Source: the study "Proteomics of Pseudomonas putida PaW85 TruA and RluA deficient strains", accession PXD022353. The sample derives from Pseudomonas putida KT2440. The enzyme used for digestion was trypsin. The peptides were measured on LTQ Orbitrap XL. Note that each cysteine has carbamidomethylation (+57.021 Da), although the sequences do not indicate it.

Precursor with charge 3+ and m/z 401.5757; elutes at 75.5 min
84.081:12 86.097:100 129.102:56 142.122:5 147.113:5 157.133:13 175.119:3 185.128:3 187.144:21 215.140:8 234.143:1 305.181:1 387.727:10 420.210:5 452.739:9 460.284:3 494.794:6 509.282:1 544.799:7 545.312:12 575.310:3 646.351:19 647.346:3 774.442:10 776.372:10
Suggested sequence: LTTLKADTLAR
Estimated confidence: near certain, 99%
Theoretical neutral mass: 1201.7030 Da | Cleavages seen: 7 of 10 | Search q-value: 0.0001 | Protein match: Dual-action ribosomal maturation protein DarP (darP, Q88PA9) | Neutral mass: 1201.705 Da
Fragment annotation: 84.081 -> imm K-NH3; 86.097 -> imm L/I; 157.133 -> int LA-CO; 175.119 -> y1; 185.128 -> int LA; 187.144 -> a2; 215.140 -> b2; 387.727 -> y7(2+); 460.284 -> y4; 494.794 -> y9(2+); 545.312 -> y10(2+); 575.310 -> y5; 646.351 -> y6; 774.442 -> y7